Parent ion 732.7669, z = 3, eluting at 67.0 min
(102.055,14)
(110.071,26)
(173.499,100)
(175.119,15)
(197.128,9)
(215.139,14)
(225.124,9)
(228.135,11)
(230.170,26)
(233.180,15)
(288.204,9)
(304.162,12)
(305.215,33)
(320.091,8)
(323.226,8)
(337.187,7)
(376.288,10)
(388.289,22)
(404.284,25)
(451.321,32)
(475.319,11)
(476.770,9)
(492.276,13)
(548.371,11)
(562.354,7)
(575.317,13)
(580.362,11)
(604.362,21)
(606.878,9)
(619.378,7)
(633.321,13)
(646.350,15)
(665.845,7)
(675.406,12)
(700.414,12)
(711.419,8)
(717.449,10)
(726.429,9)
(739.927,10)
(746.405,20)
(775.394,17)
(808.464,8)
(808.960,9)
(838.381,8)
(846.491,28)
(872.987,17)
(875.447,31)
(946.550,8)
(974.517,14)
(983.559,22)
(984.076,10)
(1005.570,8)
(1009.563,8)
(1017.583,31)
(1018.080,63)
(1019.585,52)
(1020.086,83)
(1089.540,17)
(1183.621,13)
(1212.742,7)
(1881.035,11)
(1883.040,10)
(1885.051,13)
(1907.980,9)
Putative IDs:
- [+304.2071]-VAEIEHAEK[+304.2071]EK[+304.2071] picked at isotope +1, 90%
- [+304.2071]-VLGSGGHASNK[+304.2071]EK[+304.2071], 5%
Mods: a TMTpro tag on the N-terminus, a TMTpro tag on K9 and a TMTpro tag on K11 | Calculated mass: 2194.2779 Da | Cleavages seen: 9 of 10 | Precursor neutral mass: 2195.279 Da (M+1 peak) | Residues whose order the peaks leave open: A7-E8
Fragment ions under the best match:
mz,ion
102.055,Imm-E
110.071,Imm-H
305.215,whole tag
376.288,a1
404.284,b1
451.321,y1
475.319,b2
492.276,b6++
562.354,y2-H2O
580.362,y2
604.362,b3
606.878,y5++
675.406,y6++
717.449,b4
726.429,precursor-H2O+++
739.927,y7++
808.464,b9++
808.960,b9++ isotope
846.491,b5
872.987,b10++
983.559,b6
1183.621,b8
1212.742,y5

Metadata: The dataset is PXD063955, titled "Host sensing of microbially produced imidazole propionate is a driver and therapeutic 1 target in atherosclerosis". The sample comes from Mus musculus. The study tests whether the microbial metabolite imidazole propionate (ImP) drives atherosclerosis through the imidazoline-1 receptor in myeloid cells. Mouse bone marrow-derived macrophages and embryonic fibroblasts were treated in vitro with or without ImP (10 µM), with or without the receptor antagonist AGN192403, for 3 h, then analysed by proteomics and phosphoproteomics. The protease used was trypsin. The instrument in this experiment was Orbitrap Fusion; ions were fragmented by HCD.